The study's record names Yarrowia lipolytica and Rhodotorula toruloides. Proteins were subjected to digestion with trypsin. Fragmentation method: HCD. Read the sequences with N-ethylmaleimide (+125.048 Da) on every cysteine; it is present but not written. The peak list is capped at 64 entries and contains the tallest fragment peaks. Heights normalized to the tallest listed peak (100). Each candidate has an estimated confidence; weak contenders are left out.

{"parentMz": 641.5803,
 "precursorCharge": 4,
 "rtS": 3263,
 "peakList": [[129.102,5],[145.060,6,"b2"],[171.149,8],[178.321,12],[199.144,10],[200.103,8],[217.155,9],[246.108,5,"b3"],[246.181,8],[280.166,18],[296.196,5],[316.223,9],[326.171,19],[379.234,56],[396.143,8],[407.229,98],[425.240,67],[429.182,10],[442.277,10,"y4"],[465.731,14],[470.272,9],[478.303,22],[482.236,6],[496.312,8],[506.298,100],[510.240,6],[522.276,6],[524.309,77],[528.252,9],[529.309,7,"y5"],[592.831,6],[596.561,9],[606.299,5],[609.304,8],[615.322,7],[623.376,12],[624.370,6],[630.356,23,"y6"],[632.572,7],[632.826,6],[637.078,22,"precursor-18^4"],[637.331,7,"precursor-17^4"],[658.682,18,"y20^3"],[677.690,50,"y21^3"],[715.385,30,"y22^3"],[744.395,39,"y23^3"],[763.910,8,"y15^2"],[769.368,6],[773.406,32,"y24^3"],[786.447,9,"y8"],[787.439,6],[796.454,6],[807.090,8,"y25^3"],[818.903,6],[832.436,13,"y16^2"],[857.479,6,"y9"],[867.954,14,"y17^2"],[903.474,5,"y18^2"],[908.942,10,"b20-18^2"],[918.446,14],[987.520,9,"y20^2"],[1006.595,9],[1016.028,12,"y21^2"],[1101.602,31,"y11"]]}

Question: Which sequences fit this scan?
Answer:
1. SGTSSLGPAAAHGRPDPFAGVTSPGLR 0.99